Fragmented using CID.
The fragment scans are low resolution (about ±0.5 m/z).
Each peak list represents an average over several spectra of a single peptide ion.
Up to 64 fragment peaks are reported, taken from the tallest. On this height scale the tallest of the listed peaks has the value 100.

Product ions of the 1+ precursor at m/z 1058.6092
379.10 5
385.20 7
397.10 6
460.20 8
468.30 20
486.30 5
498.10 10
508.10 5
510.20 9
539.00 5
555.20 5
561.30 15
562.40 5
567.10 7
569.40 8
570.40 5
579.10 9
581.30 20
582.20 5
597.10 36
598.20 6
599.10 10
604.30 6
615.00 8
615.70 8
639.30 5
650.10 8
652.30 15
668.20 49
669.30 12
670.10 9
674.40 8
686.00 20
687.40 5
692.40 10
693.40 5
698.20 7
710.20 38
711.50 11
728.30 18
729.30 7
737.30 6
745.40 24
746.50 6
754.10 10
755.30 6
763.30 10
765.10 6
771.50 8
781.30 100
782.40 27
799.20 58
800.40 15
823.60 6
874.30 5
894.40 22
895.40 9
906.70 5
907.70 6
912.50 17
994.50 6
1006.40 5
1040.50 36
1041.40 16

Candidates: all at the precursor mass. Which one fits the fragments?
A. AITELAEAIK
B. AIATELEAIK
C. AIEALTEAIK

C
How many b and y ions match? 6 for A, 7 for B and 11 for C.

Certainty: 99%
Ion assignments: y5 at 561.30, y7 at 745.40, b5 at 498.10, b6 at 599.10, b7 at 728.30, b8 at 799.20, b9 at 912.50, b6-H2O at 581.30, b7-H2O at 710.20, b8-H2O at 781.30, b9-H2O at 894.40, precursor-H2O at 1040.50, y5 13C at 562.40, b6-H2O 13C at 582.20, b7 13C at 729.30, y7 13C at 746.50, b8-H2O 13C at 782.40, b9-H2O 13C at 895.40